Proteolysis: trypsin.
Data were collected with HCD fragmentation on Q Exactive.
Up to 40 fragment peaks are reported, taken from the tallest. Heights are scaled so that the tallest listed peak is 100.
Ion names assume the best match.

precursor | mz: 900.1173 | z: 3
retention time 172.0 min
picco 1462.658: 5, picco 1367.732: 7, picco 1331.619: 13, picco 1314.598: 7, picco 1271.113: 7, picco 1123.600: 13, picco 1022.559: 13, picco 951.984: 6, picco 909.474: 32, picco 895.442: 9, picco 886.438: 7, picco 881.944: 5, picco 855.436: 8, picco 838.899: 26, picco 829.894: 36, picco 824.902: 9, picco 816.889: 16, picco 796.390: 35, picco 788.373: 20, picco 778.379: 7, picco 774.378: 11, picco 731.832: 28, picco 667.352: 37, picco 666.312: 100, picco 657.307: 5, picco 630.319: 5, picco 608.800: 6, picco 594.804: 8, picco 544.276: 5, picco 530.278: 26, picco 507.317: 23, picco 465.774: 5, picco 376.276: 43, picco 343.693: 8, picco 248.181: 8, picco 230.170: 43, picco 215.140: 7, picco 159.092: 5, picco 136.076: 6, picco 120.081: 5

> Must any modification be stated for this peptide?
Yes, report a TMT 6/10/11-plex tag on the N-terminus, carbamidomethylation on C16 and a TMT 6/10/11-plex tag on K18.

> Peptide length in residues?
It has 18 residues.

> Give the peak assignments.
376.276 → y(1)
507.317 → y(2)
667.352 → y(3)
796.390 → y(4)
909.474 → y(5)
1022.559 → y(6)
1123.600 → y(7)
1367.732 → y(9)
530.278 → b(3)
343.693 → b(4)^2
544.276 → b(7)^2
608.800 → b(8)^2
1331.619 → b(9)
666.312 → b(9)^2
1462.658 → b(10)
731.832 → b(10)^2
788.373 → b(11)^2
838.899 → b(12)^2
895.442 → b(13)^2
951.984 → b(14)^2
778.379 → y(4)-18
855.436 → b(5)-17
1314.598 → b(9)-17
657.307 → b(9)-18^2
829.894 → b(12)-18^2
886.438 → b(13)-18^2
215.140 → int LT
159.092 → imm W
230.170 → intact tag

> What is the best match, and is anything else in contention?
[TMT6plex]-GQDRWSQEDMLTLLEC[Carbamidomethyl]MK[TMT6plex] - very high, 99%

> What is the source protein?
Nucleolar transcription factor 1 (UBTF, P17480), residues 18 to 35.

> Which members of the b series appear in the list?
b3, b4, b7, b8, b9, b10, b11, b12, b13 and b14.